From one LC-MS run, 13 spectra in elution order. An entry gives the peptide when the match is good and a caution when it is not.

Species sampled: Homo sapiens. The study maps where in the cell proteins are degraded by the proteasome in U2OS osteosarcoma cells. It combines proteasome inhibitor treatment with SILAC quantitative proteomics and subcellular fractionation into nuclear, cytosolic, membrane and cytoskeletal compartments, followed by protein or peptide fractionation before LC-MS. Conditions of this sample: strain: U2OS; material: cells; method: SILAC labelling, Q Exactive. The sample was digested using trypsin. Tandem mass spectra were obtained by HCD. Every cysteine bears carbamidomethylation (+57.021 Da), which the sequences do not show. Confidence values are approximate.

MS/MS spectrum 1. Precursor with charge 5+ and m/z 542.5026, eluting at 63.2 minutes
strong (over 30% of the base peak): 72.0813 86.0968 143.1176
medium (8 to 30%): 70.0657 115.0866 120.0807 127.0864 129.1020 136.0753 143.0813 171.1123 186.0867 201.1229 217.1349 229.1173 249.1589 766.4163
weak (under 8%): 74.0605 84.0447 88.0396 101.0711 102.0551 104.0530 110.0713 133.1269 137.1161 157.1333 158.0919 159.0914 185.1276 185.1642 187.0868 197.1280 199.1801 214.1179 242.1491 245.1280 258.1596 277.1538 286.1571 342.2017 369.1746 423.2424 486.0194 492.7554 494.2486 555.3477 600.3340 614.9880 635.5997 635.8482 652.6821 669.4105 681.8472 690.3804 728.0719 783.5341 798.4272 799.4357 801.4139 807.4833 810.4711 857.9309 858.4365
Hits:
  VAAAVDLIIKSHQGLDRQELSFAAR (prob. 90%)
Molecular formula: C119H198N36O36; Precursor error: -0.1 ppm; Intensity explained: 64%; Source protein: Fatty acid synthase (FASN, P49327); Measured neutral mass: 2707.477 Da; Order taken from the database: V1-A2, S11-R25
Peak annotations:
72.0813  V immonium
84.0447  E-H2O immonium
86.0968  L/I immonium
88.0396  D immonium
101.0711  Q immonium
102.0551  E immonium
110.0713  H immonium
115.0866  int AA-CO
120.0807  F immonium
143.0813  int AA
143.1176  a2
158.0919  y1-NH3
171.1123  b2
186.0867  int QG
201.1229  int LS
214.1179  int AAA
229.1173  int DL
242.1491  b3
342.2017  int DLI
614.9880  y16 3+
652.6821  y17 3+
690.3804  y18 3+
728.0719  y19 3+
766.4163  y20 3+
799.4357  y21 3+
857.9309  y15 2+
858.4365  y15 2+ iso1

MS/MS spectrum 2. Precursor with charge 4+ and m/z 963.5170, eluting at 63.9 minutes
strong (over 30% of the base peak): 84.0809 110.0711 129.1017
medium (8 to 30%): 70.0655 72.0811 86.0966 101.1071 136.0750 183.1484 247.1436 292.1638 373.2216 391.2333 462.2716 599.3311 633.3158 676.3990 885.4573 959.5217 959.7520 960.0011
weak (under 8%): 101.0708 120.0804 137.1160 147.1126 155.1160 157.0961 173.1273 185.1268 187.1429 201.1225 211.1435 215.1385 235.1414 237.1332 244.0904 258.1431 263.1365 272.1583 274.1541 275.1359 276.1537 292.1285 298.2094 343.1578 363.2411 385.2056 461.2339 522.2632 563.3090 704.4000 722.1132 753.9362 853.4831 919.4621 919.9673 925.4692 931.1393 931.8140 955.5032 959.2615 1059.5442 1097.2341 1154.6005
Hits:
  KYVATLGVEVHPLVFHTNRGPIKFNVWDTAGQEK (prob. 90%)
Molecular formula: C178H272N48O48; Precursor error: +1.8 ppm; Intensity explained: 81%; Source protein: GTP-binding nuclear protein Ran (RAN, P62826); Measured neutral mass: 3850.039 Da; Order taken from the database: K1-Y2, G7-V10, P12-L13, F15-D28, T29-A30, G31-Q32
Peak annotations:
70.0655  P immonium
72.0811  V immonium
84.0809  K-NH3 immonium
86.0966  L/I immonium
101.0708  Q immonium
101.1071  a1
110.0711  H immonium
120.0804  F immonium
129.1017  y1-H2O
136.0750  Y immonium
147.1126  y1
157.0961  int GV
183.1484  int PL-CO
187.1429  int TL-CO
211.1435  int PL
215.1385  int TL
235.1414  int YV-CO
237.1332  int VH
247.1436  int VF
258.1431  y2-H2O
263.1365  int YV
272.1583  int VAT
274.1541  b2-H2O
275.1359  b2-NH3
276.1537  y2
292.1638  b2
363.2411  a3
373.2216  b3-H2O
385.2056  int GVEV
391.2333  b3
461.2339  y4
462.2716  b4
563.3090  b5
599.3311  b11 2+
633.3158  y6
676.3990  b6
704.4000  b13 2+
753.9362  b14 2+
885.4573  y23 3+
931.1393  y24 3+
959.2615  precursor-NH3 4+

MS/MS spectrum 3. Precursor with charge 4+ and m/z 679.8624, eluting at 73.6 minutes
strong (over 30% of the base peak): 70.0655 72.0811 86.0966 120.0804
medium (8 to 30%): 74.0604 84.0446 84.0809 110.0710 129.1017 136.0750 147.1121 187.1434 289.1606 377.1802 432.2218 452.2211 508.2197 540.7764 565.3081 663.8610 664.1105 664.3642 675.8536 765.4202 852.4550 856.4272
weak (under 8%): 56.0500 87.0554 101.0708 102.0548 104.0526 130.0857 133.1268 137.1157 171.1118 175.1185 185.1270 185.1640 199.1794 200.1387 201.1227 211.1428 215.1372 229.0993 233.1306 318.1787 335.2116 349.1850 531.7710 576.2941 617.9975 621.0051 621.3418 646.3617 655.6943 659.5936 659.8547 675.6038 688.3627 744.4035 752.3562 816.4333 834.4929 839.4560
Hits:
  LIRGWDDLFNKVKEHINSVSAM[Oxidation]K (prob. 60%)
Measured neutral mass: 2715.420 Da
Peak annotations:
72.0811  V immonium
74.0604  y1 2+
84.0446  E-H2O immonium
84.0809  K-NH3 immonium
86.0966  L/I immonium
87.0554  N immonium
102.0548  E immonium
104.0526  M immonium
110.0710  H immonium
120.0804  F immonium
129.1017  y1-H2O
130.0857  y1-NH3
147.1121  y1
199.1794  a2
452.2211  y4
617.9975  b15 3+
621.0051  y16 3+
621.3418  y16 3+ iso1
655.6943  b16 3+
663.8610  precursor-CH4SO 4+
664.1105  precursor-CH4SO 4+ iso1
664.3642  precursor-CH4SO 4+ iso2
675.6038  precursor-NH3 4+
675.8536  precursor-NH3 4+ iso1
688.3627  y7-CH4SO
752.3562  y7
856.4272  b7

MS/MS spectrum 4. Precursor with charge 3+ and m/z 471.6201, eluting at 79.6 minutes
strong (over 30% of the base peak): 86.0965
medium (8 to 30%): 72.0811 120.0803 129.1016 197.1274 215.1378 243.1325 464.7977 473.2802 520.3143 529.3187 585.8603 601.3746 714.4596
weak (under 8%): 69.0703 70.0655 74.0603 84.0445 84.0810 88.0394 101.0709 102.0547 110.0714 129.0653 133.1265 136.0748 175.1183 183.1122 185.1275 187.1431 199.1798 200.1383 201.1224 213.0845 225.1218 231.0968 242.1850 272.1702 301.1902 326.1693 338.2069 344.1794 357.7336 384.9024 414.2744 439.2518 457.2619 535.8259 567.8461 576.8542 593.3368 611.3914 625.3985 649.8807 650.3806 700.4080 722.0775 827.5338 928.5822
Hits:
  EILETLIKGLQR (prob. 99%)
Molecular formula: C63H113N17O19; Precursor error: -1.0 ppm; Intensity explained: 70%; Source protein: Glutamine--fructose-6-phosphate aminotransferase [isomerizing] 1 (GFPT1, Q06210); Measured neutral mass: 1411.838 Da; Order taken from the database: E1-I2, G9-Q11
Peak annotations:
74.0603  T immonium
84.0445  E-H2O immonium
84.0810  K-NH3 immonium
86.0965  L/I immonium
101.0709  Q immonium
102.0547  a1
175.1183  y1
213.0845  int ET-H2O
215.1378  a2
225.1218  b2-H2O
231.0968  int ET
242.1850  int IK
243.1325  b2
301.1902  y5 2+
326.1693  int LET-H2O
338.2069  b3-H2O
344.1794  int LET
357.7336  y6 2+
414.2744  y7 2+
457.2619  int ILET
464.7977  y8 2+
473.2802  y4
520.3143  y9-H2O 2+
529.3187  y9 2+
576.8542  y10-H2O 2+
585.8603  y10 2+
601.3746  y5
714.4596  y6
827.5338  y7
928.5822  y8

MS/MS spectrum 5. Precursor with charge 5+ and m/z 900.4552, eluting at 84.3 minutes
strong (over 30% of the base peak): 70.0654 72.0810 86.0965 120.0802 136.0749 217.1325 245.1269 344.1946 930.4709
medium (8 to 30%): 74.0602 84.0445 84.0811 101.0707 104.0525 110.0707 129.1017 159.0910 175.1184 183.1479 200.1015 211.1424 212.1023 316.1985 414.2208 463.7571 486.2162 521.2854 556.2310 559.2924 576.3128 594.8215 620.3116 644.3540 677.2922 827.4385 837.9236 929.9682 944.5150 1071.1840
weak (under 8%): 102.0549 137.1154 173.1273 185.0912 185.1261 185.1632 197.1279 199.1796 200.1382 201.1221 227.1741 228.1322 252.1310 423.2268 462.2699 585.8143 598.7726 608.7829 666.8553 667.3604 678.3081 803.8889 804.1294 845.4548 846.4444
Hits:
  KIGYNPATVPFVPISGWHGDNM[Oxidation]LEPSPNMPWFKGWKVER (prob. 90%)
Molecular formula: C210H305N53O54S2; Precursor error: +4.6 ppm; Intensity explained: 82%; Source protein: Elongation factor 1-alpha 2 (EEF1A2, Q05639); Measured neutral mass: 4497.240 Da; Order taken from the database: K1-Y4, P6-T8, P13-E24, P25-S26, P27-M29, P30-E38
Peak annotations:
70.0654  P immonium
72.0810  V immonium
74.0602  T immonium
84.0445  E-H2O immonium
84.0811  K-NH3 immonium
86.0965  L/I immonium
102.0549  E immonium
104.0525  M immonium
110.0707  H immonium
120.0802  F immonium
136.0749  Y immonium
159.0910  W immonium
173.1273  int TV-CO
175.1184  y1
183.1479  int PI-CO
185.0912  int PS
197.1279  int VP
201.1221  int TV
211.1424  int PI
212.1023  int NP
217.1325  int PF-CO
245.1269  int PF
344.1946  int VPF
414.2208  b8-H2O 2+
423.2268  b8 2+
462.2699  b4
463.7571  b9-H2O 2+
521.2854  b10 2+
559.2924  b5-NH3
576.3128  b5
585.8143  b11-H2O 2+
594.8215  b11 2+
620.3116  y15 3+
644.3540  b12 2+
666.8553  y10 2+
667.3604  y10 2+ iso1
827.4385  b8-H2O
837.9236  y13 2+
845.4548  b8
929.9682  y15 2+
930.4709  y15 2+ iso1
944.5150  b9
1071.1840  y27 3+

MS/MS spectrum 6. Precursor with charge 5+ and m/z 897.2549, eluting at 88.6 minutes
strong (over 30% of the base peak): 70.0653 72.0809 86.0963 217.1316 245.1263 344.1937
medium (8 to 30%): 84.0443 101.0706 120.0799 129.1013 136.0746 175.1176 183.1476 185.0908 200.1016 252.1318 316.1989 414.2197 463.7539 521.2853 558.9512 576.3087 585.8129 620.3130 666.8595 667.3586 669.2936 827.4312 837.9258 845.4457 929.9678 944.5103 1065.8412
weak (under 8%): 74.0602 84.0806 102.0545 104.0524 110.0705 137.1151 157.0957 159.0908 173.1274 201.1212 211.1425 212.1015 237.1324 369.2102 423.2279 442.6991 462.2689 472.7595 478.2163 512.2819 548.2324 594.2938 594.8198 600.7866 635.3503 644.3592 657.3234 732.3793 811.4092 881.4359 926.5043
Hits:
  KIGYNPATVPFVPISGWHGDNMLEPSPNMPWFKGWKVER (prob. 90%)
Molecular formula: C210H305N53O53S2; Precursor error: +3.1 ppm; Intensity explained: 88%; Source protein: Elongation factor 1-alpha 2 (EEF1A2, Q05639); Measured neutral mass: 4481.238 Da; Order taken from the database: K1-Y4, P6-T8, P13-E24, P27-N28, P30-E38
Peak annotations:
70.0653  P immonium
72.0809  V immonium
74.0602  T immonium
84.0443  E-H2O immonium
84.0806  K-NH3 immonium
86.0963  L/I immonium
102.0545  E immonium
104.0524  M immonium
110.0705  H immonium
120.0799  F immonium
136.0746  Y immonium
157.0957  int PS-CO
159.0908  W immonium
173.1274  int TV-CO
175.1176  y1
183.1476  int PI-CO
185.0908  int PS
201.1212  int TV
211.1425  int PI
212.1015  int NP
217.1316  int PF-CO
245.1263  int PF
344.1937  int VPF
369.2102  int PATV
414.2197  b8-H2O 2+
423.2279  b8 2+
462.2689  b4
463.7539  b9-H2O 2+
472.7595  b9 2+
512.2819  b10-H2O 2+
521.2853  b10 2+
558.9512  y13 3+
576.3087  b5
585.8129  b11-H2O 2+
594.8198  b11 2+
620.3130  y15 3+
635.3503  b12-H2O 2+
644.3592  b12 2+
666.8595  y10 2+
667.3586  y10 2+ iso1
732.3793  y11 2+
827.4312  b8-H2O
837.9258  y13 2+
845.4457  b8
881.4359  y14 2+
926.5043  b9-H2O
929.9678  y15 2+
944.5103  b9
1065.8412  y27 3+

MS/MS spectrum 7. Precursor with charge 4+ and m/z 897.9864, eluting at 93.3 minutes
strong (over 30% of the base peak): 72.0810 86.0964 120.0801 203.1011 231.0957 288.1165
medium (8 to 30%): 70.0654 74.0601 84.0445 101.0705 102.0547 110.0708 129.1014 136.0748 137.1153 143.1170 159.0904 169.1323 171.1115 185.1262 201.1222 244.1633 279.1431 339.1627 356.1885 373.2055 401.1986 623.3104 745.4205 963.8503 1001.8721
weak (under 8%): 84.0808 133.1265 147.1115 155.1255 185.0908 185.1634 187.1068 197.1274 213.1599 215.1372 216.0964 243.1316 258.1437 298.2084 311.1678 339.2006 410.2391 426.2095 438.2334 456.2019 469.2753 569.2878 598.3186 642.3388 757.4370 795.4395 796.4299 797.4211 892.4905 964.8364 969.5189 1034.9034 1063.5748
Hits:
  TEGLSVLSQAMAVIKEKIEEKRGVFNVQMEPK (prob. 60%)
Measured neutral mass: 3587.916 Da
Peak annotations:
70.0654  P immonium
72.0810  V immonium
74.0601  y1 2+
84.0445  E-H2O immonium
84.0808  K-NH3 immonium
86.0964  L/I immonium
101.0705  Q immonium
102.0547  E immonium
120.0801  F immonium
129.1014  y1-H2O
143.1170  int GL-CO
147.1115  y1
171.1115  int GL
185.1634  int VL-CO
187.1068  y3 2+
201.1222  int LS
203.1011  a2
213.1599  int VL
215.1372  int IE-CO
216.0964  int SQ
231.0957  b2
243.1316  int IE
244.1633  y2
258.1437  int KE
288.1165  b3
373.2055  y3
401.1986  b4
569.2878  b6-H2O
963.8503  y25 3+
1063.5748  y28 3+

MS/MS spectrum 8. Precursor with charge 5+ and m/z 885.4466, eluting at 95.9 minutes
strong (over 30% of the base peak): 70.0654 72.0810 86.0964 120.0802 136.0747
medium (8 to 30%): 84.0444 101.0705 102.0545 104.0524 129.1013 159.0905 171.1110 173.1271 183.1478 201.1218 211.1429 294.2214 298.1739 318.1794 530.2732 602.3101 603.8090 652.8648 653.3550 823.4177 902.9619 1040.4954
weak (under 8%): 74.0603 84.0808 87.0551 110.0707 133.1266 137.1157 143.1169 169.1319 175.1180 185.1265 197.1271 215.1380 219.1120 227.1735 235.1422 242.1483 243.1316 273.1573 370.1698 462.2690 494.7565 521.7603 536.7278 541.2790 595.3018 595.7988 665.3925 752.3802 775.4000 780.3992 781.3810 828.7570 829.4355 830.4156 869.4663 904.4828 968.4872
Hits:
  KIGYNPDTVAFVPISGWNGDNMLEPSANMPWFKGWKVTR (prob. 60%)
Measured neutral mass: 4422.197 Da
Peak annotations:
70.0654  P immonium
72.0810  V immonium
74.0603  T immonium
84.0444  E-H2O immonium
84.0808  K-NH3 immonium
86.0964  L/I immonium
87.0551  N immonium
102.0545  E immonium
104.0524  M immonium
120.0802  F immonium
136.0747  Y immonium
143.1169  int IG-CO
159.0905  W immonium
169.1319  int VP-CO
171.1110  int IG
173.1271  int TV-CO
175.1180  y1
183.1478  int PI-CO
197.1271  int VP
201.1218  int TV
211.1429  int PI
215.1380  int LE-CO
219.1120  int AF
243.1316  int LE
298.1739  int PIS
318.1794  int VAF
370.1698  int PSAN
462.2690  b4
494.7565  b9 2+
521.7603  b10-NH3 2+
530.2732  b10 2+
595.3018  b11-NH3 2+
595.7988  b11-NH3 2+ iso1
602.3101  y15 3+
603.8090  b11 2+
652.8648  y10 2+
775.4000  y12 2+
902.9619  y15 2+

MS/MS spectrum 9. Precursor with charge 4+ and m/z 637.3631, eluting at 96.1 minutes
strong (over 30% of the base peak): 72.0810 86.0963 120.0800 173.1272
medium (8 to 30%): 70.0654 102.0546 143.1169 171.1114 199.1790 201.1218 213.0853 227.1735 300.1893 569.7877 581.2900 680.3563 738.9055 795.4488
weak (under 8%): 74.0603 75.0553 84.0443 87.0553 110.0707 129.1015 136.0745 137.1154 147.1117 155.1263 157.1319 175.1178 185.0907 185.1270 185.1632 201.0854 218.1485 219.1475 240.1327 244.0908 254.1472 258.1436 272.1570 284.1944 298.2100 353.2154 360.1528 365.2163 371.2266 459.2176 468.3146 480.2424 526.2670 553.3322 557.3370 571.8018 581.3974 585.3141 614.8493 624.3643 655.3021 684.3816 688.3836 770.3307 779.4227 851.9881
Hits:
  GILSGTSDLLLTFDEAEVRKIIR (prob. 90%)
Molecular formula: C113H192N30O36; Precursor error: +4.6 ppm; Intensity explained: 66%; Source protein: Vinculin (VCL, P18206); Measured neutral mass: 2545.423 Da; Order taken from the database: G1-I2, G5-L9, E15-I22
Peak annotations:
72.0810  V immonium
74.0603  T immonium
84.0443  E-H2O immonium
86.0963  L/I immonium
102.0546  E immonium
120.0800  F immonium
143.1169  a2
171.1114  b2
173.1272  int LS-CO
175.1178  y1
199.1790  int IL-CO
201.0854  int EA
201.1218  int LS
227.1735  int IL
240.1327  int LSG-H2O
258.1436  int LSG
284.1944  b3
353.2154  b4-H2O
371.2266  b4
557.3370  y9 2+
614.8493  y10 2+
688.3836  y11 2+
738.9055  y12 2+
795.4488  y13 2+
851.9881  y14 2+

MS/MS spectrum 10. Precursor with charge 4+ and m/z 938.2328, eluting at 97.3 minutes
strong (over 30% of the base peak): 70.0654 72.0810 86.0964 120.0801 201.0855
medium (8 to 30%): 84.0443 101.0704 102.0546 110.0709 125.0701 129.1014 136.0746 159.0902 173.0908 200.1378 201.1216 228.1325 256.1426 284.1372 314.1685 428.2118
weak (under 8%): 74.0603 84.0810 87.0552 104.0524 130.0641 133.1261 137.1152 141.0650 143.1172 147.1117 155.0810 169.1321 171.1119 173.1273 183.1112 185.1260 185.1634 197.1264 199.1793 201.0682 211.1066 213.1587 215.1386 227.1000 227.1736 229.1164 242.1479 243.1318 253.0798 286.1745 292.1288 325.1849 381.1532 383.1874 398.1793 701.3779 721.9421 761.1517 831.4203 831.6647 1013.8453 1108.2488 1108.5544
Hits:
  AELNPWPEYIYTRLEMYNILKAEHDSILAEK (prob. 60%)
Measured neutral mass: 3748.902 Da
Peak annotations:
70.0654  P immonium
74.0603  y1 2+
84.0443  E-H2O immonium
84.0810  K-NH3 immonium
86.0964  L/I immonium
87.0552  N immonium
102.0546  E immonium
104.0524  M immonium
110.0709  H immonium
129.1014  y1-H2O
136.0746  Y immonium
147.1117  y1
159.0902  W immonium
173.0908  a2
173.1273  int SI-CO
183.1112  int SI-H2O
185.1260  int LA
199.1793  int IL-CO
200.1378  int KA
201.0855  b2
201.1216  int SI
215.1386  int EL-CO
227.1000  int PE
227.1736  int IL
228.1325  int LN
243.1318  int EL
256.1426  int PW-CO
284.1372  int PW
286.1745  a3
314.1685  b3
325.1849  int LNP
398.1793  int NPW
428.2118  b4
1013.8453  y25 3+

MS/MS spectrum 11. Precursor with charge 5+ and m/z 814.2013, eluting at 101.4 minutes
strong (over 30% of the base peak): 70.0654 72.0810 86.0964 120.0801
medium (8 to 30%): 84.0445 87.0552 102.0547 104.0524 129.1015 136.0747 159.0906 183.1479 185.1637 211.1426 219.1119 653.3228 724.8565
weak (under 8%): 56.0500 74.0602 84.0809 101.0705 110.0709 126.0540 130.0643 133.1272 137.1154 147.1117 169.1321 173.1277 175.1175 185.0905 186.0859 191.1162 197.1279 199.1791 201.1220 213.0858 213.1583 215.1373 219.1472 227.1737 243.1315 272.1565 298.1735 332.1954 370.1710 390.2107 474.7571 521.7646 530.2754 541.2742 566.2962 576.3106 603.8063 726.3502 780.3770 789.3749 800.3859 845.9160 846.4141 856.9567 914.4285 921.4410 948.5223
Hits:
  KIGYNPDTVAFVPISGWNGDNMLEPSANMPWFKGWK (prob. 90%)
Molecular formula: C189H272N46O51S2; Precursor error: +3.8 ppm; Intensity explained: 82%; Measured neutral mass: 4065.970 Da; Order taken from the database: K1-N5, P6-A10, P13-M22, P25-M29, P30-K33, G34-W35
Peak annotations:
70.0654  P immonium
72.0810  V immonium
74.0602  y1 2+
84.0445  E-H2O immonium
84.0809  K-NH3 immonium
86.0964  L/I immonium
87.0552  N immonium
102.0547  E immonium
104.0524  M immonium
120.0801  F immonium
129.1015  y1-H2O
136.0747  Y immonium
147.1117  y1
159.0906  W immonium
169.1321  int VP-CO
173.1277  int TV-CO
183.1479  int PI-CO
185.0905  int PS
186.0859  int AN
191.1162  int AF-CO
197.1279  int VP
201.1220  int TV
211.1426  int PI
213.0858  int PD
215.1373  int LE-CO
219.1119  int AF
243.1315  int LE
272.1565  int TVA
298.1735  int PIS
370.1710  int PSAN
390.2107  y3
474.7571  y7 2+
521.7646  b10-NH3 2+
530.2754  b10 2+
541.2742  int PISGW
576.3106  b5
603.8063  b11 2+
724.8565  y12 2+
780.3770  y13-H2O 2+
789.3749  y13 2+
845.9160  y14 2+
846.4141  y14 2+ iso1
921.4410  y24 3+

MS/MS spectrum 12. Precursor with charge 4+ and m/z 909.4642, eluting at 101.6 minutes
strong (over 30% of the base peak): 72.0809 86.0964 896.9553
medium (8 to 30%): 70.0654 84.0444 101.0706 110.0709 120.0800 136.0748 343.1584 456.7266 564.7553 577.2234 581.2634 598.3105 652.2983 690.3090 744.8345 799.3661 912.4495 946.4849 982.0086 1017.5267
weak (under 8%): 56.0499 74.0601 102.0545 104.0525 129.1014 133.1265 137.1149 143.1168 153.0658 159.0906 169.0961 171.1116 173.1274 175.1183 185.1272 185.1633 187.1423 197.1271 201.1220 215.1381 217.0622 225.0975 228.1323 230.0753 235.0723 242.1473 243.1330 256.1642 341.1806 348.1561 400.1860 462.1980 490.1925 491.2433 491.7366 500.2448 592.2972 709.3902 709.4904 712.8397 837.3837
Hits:
  HSQDLAFLSM[Oxidation]LNDIAAVPATAMPFRGYAVLGGER (prob. 90%)
Molecular formula: C161H252N44O48S2; Precursor error: +5.6 ppm; Intensity explained: 87%; Source protein: Fatty acid synthase (FASN, P49327); Measured neutral mass: 3633.828 Da; Order taken from the database: H1-S2, Q3-L5, M10-D13, P18-E33
Peak annotations:
70.0654  P immonium
72.0809  V immonium
74.0601  T immonium
84.0444  E-H2O immonium
86.0964  L/I immonium
101.0706  Q immonium
102.0545  E immonium
104.0525  M immonium
110.0709  H immonium
120.0800  F immonium
136.0748  Y immonium
143.1168  int AV-CO
169.0961  int PA
171.1116  int AV
173.1274  int LS-CO
175.1183  y1
185.1272  int LA
197.1271  int VP
201.1220  int LS
217.0622  int SM[Oxidation]-H2O
225.0975  b2
228.1323  int LN
230.0753  int ND
235.0723  int SM[Oxidation]
242.1473  int AAV
256.1642  int IAA
341.1806  int PATA
343.1584  int LND
348.1561  int LSM[Oxidation]
400.1860  b7 2+
456.7266  b8 2+
462.1980  int SM[Oxidation]LN
490.1925  int M[Oxidation]LND
491.2433  b9-H2O 2+
491.7366  b9-NH3 2+
500.2448  b9 2+
564.7553  b10-H2O 2+
581.2634  b5
598.3105  y17 3+
652.2983  b6
744.8345  b13 2+
799.3661  b7
896.9553  y17 2+
912.4495  b8
946.4849  y18 2+
982.0086  y19 2+
1017.5267  y20 2+

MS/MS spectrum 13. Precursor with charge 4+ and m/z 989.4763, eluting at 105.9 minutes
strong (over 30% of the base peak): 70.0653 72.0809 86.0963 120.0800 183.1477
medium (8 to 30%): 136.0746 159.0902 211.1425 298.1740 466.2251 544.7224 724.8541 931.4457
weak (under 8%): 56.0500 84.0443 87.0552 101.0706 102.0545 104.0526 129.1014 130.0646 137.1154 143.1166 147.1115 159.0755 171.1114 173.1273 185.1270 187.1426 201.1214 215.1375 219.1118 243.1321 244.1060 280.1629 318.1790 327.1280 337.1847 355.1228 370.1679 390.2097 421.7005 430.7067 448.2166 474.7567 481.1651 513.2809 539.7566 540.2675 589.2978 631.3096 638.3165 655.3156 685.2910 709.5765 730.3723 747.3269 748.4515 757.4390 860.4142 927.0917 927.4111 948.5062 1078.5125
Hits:
  IGYNPDTVAFVPISGWNGDNM[Oxidation]LEPSANMPWFKGWK (prob. 90%)
Molecular formula: C183H260N44O51S2; Precursor error: +5.4 ppm; Intensity explained: 82%; Measured neutral mass: 3953.876 Da; Order taken from the database: I1-G2, Y3-N4, P5-V8, V11-E23, P24-N27, P29-K32, G33-W34
Peak annotations:
70.0653  P immonium
72.0809  V immonium
84.0443  E-H2O immonium
86.0963  L/I immonium
87.0552  N immonium
102.0545  E immonium
104.0526  M immonium
120.0800  F immonium
129.1014  y1-H2O
136.0746  Y immonium
143.1166  a2
147.1115  y1
159.0755  int SA
159.0902  W immonium
171.1114  b2
173.1273  int TV-CO
183.1477  int PI-CO
201.1214  int TV
211.1425  int PI
215.1375  int LE-CO
219.1118  int AF
243.1321  int LE
244.1060  int GW
280.1629  int PIS-H2O
298.1740  int PIS
318.1790  int VAF
327.1280  int NPD
370.1679  int PSAN
390.2097  y3
448.2166  b4
474.7567  y7 2+
540.2675  y8 2+
655.3156  int PISGWN
724.8541  y12 2+
860.4142  b8
931.4457  b9
948.5062  y7
1078.5125  b10